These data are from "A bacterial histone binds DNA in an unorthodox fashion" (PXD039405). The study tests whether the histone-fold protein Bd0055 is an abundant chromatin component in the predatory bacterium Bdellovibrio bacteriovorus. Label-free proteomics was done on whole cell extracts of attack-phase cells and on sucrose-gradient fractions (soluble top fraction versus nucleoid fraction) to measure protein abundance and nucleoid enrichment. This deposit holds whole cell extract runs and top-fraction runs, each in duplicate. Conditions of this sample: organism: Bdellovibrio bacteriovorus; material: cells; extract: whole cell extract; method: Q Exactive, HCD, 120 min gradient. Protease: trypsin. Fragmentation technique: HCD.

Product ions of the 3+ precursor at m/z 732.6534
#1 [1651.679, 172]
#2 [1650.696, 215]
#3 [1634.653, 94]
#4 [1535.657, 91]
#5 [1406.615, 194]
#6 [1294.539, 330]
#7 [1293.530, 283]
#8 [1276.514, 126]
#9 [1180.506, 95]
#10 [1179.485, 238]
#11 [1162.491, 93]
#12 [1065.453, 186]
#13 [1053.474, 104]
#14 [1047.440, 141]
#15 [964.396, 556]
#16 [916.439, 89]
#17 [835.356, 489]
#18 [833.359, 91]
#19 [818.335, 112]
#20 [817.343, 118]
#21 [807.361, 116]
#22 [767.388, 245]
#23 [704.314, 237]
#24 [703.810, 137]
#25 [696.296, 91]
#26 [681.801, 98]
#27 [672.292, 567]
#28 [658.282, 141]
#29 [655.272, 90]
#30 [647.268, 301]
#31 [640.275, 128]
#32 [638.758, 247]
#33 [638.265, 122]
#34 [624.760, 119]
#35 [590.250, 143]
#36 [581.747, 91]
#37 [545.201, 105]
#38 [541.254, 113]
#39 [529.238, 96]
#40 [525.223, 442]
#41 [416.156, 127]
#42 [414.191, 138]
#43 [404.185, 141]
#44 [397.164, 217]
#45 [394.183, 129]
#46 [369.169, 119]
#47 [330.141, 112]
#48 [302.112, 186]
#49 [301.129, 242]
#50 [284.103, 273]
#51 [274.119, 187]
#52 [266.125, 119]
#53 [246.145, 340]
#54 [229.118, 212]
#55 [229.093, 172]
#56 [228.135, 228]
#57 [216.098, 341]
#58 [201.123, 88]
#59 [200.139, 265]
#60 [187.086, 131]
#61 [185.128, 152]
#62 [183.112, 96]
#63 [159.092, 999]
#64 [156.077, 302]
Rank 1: MAGHQFYETNNIEDWNLN
Probability: 99%
Runners-up: none
Modifications: none
Molecular formula: C96H134N26O32S
Monoisotopic mass: 2194.9378 Da
Intensity explained: 71%
Observed mass: 2194.938 Da
Peaks accounted for:
- 159.09: immonium W
- 216.10: internal TN
- 228.14: y2-H2O
- 229.09: internal NN
- 229.12: y2-NH3
- 246.15: y2
- 266.13: internal HQ
- 274.12: internal DW-CO
- 301.13: internal WN
- 302.11: internal DW
- 330.14: internal TNN
- 369.17: a4
- 394.18: internal AGHQ
- 397.16: b4
- 416.16: internal DWN
- 525.22: b5
- 529.24: y4-NH3
- 545.20: internal EDWN
- 590.25: b10^2
- 638.27: b11-H2O^2
- 638.76: b11-NH3^2
- 647.27: b11^2
- 672.29: b6
- 703.81: b12^2
- 807.36: a7
- 817.34: b7-H2O
- 818.34: b7-NH3
- 835.36: b7
- 964.40: b8
- 1047.44: b9-H2O
- 1065.45: b9
- 1179.49: b10
- 1276.51: b11-NH3
- 1293.53: b11
- 1294.54: b11 iso1
- 1406.62: b12
- 1535.66: b13
- 1650.70: b14